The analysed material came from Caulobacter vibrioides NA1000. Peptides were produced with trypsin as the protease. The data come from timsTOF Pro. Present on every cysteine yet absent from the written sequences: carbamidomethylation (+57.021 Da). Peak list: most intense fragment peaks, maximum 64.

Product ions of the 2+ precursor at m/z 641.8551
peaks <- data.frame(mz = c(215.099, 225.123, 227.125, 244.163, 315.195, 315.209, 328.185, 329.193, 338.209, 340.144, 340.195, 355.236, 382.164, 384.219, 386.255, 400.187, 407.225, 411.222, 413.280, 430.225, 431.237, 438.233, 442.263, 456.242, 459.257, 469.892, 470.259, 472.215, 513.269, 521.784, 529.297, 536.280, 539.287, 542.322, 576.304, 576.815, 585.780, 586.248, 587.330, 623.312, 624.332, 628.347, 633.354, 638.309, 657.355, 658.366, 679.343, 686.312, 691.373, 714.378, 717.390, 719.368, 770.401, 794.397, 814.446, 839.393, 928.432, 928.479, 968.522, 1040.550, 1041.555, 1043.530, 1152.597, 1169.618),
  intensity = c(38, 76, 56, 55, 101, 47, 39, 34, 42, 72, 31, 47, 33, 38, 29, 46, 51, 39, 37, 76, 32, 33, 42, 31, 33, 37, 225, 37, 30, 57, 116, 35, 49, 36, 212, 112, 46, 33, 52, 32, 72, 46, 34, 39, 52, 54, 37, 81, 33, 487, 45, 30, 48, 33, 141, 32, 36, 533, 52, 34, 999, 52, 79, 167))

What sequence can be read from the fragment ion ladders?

The precursor m/z of 641.8551 at charge 2+ translates to a neutral mass of 1281.696 Da.

y ladder from the C-terminus, baseline water + proton = 19.018:
y2 244.163: +225.145 = tentatively K + P, order unknown
y? 430.225: +186.062 = tentatively W, or A + D, or E + G, order unknown
y? 529.297: +99.072 = V
y? 657.355: +128.058 = Q
y? 714.378: +57.023 = G
y? 928.479: +214.101 = tentatively D + V, order unknown
y? 1041.555: +113.076 = L/I
y? 1169.618: +128.063 = Q
Step from the last y ion to MH+: 113.08 = L/I

b series | from N-terminus | start H+ (1.007):
b? 355.236: +354.229 = an unread stretch
b? 470.259: +115.023 = D
b? 968.522: +498.263 = an unread stretch
Remaining mass between the last b ion and MH+ - H2O: 296.17 = an unread stretch

b 470.259 plus y 714.378 differs from the neutral mass plus two protons by 99.07 = V
b 968.522 plus y 430.225 differs from the neutral mass plus two protons by 115.04 = D
b 968.522 plus y 244.163 differs from the neutral mass plus two protons by 71.03 = A

These steps get as far as LQLDVGQVDA[gap 225.145], leaving the gaps open. Any L could be I.

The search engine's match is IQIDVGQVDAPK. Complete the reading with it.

PK weighs 225.148, for the gap of 225.145.
The whole peptide comes to 1281.693 Da, against 1281.696 measured.

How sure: near certain
Explained peaks: 225.123 b2-NH3, 244.163 y2, 328.185 int. IDV, 338.209 b3-NH3, 355.236 b3, 407.225 y8++, 430.225 y4, 442.263 a4, 456.242 int. QIDV, 470.259 b4, 529.297 y5, 576.304 y11-H2O++, 657.355 y6, 714.378 y7, 928.479 y9, 968.522 b9, 1041.555 y10, 1152.597 y11-NH3, 1169.618 y11